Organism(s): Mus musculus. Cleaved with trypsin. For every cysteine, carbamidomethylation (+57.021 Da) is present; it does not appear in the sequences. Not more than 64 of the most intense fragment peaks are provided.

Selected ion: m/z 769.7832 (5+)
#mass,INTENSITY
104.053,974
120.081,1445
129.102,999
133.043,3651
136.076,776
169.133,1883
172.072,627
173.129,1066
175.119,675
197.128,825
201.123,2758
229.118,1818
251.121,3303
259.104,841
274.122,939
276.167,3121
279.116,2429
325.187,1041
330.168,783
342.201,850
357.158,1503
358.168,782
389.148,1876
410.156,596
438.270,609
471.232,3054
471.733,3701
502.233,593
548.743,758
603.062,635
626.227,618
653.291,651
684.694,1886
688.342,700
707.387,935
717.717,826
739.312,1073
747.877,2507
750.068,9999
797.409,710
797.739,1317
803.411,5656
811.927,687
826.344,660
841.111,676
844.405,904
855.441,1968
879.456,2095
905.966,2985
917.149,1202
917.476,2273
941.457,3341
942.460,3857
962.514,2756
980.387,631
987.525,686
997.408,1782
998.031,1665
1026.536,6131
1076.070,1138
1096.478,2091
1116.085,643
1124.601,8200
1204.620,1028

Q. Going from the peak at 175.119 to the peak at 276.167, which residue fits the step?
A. Here the gap is 101.048, a match for threonine (T) with its residue mass of 101.048.

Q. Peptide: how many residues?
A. Its length is 34 residues.

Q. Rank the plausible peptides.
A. MFMSELSGNVIDICPVGALTSKPYAFTARPWETR
How sure: 99%

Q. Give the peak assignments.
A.
* 175.119 = y1
* 276.167 = y2
* 688.342 = y5
* 747.877 = y12 2+
* 811.927 = y13 2+
* 855.441 = y14 2+
* 905.966 = y15 2+
* 962.514 = y16 2+
* 998.031 = y17 2+
* 1026.536 = y18 2+
* 684.694 = y18 3+
* 1076.070 = y19 2+
* 717.717 = y19 3+
* 1124.601 = y20 2+
* 750.068 = y20 3+
* 1204.620 = y21 2+
* 803.411 = y21 3+
* 841.111 = y22 3+
* 879.456 = y23 3+
* 917.149 = y24 3+
* 279.116 = b2
* 410.156 = b3
* 626.227 = b5
* 739.312 = b6
* 826.344 = b7
* 997.408 = b9
* 1096.478 = b10
* 1116.085 = y20-NH3 2+
* 980.387 = b9-NH3
* 251.121 = a2
* 169.133 = internal PV-CO
* 172.072 = internal GN
* 173.129 = internal LS-CO
* 197.128 = internal PV
* 201.123 = internal LS
* 229.118 = internal ID
* 259.104 = internal SGN
* 274.122 = internal IC
* 325.187 = internal PVGA
* 330.168 = internal SEL
* 342.201 = internal IDI
* 357.158 = internal CPV
* 389.148 = internal DIC
* 438.270 = internal PVGAL
* 502.233 = internal IDIC
* 104.053 = immonium M
* 120.081 = immonium F
* 133.043 = immonium C(cam)
* 136.076 = immonium Y
* 917.476 = y24 3+ 13C

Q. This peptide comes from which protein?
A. NADH-ubiquinone oxidoreductase 75 kDa subunit, mitochondrial (Ndufs1, Q91VD9), residues 213 to 246.

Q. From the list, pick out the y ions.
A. y1, y2, y5, y12, y13, y14, y15, y16, y17, y18, y19, y20, y21, y22, y23 and y24.